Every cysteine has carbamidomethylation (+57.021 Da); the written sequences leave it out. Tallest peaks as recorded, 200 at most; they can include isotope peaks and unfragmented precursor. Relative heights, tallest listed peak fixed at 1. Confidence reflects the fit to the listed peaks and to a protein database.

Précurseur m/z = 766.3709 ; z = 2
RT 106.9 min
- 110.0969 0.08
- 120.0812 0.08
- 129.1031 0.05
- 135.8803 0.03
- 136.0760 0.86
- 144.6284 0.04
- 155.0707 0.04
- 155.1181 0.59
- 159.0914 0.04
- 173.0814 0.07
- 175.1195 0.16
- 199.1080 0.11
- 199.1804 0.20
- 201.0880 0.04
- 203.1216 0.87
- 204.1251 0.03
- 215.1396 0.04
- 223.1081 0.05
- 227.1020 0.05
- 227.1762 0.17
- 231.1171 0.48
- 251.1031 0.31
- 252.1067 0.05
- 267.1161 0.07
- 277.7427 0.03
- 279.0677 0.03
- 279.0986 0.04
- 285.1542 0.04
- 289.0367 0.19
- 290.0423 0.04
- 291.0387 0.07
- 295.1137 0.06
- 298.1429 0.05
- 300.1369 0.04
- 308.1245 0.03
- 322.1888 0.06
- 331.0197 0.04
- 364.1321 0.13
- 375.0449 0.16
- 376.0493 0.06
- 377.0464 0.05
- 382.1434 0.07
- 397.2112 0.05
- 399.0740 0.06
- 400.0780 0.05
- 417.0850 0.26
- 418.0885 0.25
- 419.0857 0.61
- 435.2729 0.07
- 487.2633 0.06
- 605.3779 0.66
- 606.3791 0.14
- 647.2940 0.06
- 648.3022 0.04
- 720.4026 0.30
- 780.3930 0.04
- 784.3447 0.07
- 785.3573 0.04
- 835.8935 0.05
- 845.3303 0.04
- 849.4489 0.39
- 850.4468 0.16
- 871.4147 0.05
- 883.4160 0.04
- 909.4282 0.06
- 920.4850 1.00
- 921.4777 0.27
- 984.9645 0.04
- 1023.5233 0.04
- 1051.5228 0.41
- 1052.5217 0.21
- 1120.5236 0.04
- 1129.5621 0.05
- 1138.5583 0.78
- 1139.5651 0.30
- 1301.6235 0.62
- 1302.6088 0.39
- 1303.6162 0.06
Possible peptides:
* VMYSMAEDGLLFR	99%
Mods: none
Elemental formula: C68H106N16O20S2
Monoisotopic mass: 1530.7211 Da
Matched intensity: 65%
Bond coverage: 10 of 12
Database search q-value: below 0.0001
From protein: Cationic amino acid transporter 3 (Slc7a3, P70423)
Residues: 359-371
Order taken from the database: V1-M2, G9-L10
Assignments:
- y8, 920.4850
- a2, 203.1216
- immonium Y, 136.0760
- y10, 1138.5583
- y5, 605.3779
- y11, 1301.6235
- b2, 231.1171
- y9, 1051.5228
- y7, 849.4489
- int(YS), 251.1031
- y10 iso1, 1139.5651
- y6, 720.4026
- y9 iso1, 1052.5217
- int(LL-CO), 199.1804
- int(LL), 227.1762
- y7 iso1, 850.4468
- y1, 175.1195
- y5 iso1, 606.3791
- int(MYS-H2O), 364.1321
- immonium F, 120.0812
- y3, 435.2729
- int(MYS), 382.1434
- int(MY-CO), 267.1161
- y2, 322.1888
- int(MY), 295.1137
- int(YS-CO), 223.1081
- int(YS) iso1, 252.1067
- int(AE), 201.0880
- a2 iso1, 204.1251

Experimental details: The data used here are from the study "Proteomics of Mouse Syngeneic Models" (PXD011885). The sample is from Mus musculus. Recorded for this sample: strain: F9; tumor type: teratocarcinoma; extract: membrane-enriched fraction. Protease used: trypsin. Setup: Q Exactive, HCD.